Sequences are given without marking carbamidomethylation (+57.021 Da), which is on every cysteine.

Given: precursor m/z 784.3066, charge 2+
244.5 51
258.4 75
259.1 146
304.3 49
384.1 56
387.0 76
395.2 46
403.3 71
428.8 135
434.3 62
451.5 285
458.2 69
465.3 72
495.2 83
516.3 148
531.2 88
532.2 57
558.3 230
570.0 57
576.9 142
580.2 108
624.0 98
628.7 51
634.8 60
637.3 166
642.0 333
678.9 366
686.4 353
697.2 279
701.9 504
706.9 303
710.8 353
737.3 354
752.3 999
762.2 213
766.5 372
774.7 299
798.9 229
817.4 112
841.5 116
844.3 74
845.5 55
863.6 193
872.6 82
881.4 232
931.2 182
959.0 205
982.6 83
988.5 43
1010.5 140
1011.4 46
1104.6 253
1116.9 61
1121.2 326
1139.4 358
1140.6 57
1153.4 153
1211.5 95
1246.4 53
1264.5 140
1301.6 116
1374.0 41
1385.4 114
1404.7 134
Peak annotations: 304.3 -> y2, 580.2 -> y4, 637.3 -> y5, 752.3 -> y6, 881.4 -> y7, 1010.5 -> y8, 1139.4 -> y9, 634.8 -> y10++, 558.3 -> b5, 988.5 -> b9, 1264.5 -> b11, 710.8 -> b12++, 434.3 -> y3-NH3, 1246.4 -> b11-H2O, 1011.4 -> y8 M+1, 1140.6 -> y9 M+1
Candidate: GVE[Methyl]EEEEDGEM[Oxidation]RE
Confidence: 0.55
Competing matches: GVEE[Methyl]EEEDGEM[Oxidation]RE 0.25; something unlisted 0.20
The peaks do not settle the modification site.
From protein: Small nuclear ribonucleoprotein F (SNRPF, P62306)
Location: 74-86
Neutral mass: 1566.599 Da

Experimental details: The sample material stems from Homo sapiens. Conditions of this sample: strain: MCF-7; material: cells; extract: immunoprecipitate, in-gel trypsin digest. For digestion, trypsin was used. Expect fragment mass errors of up to 0.5 m/z.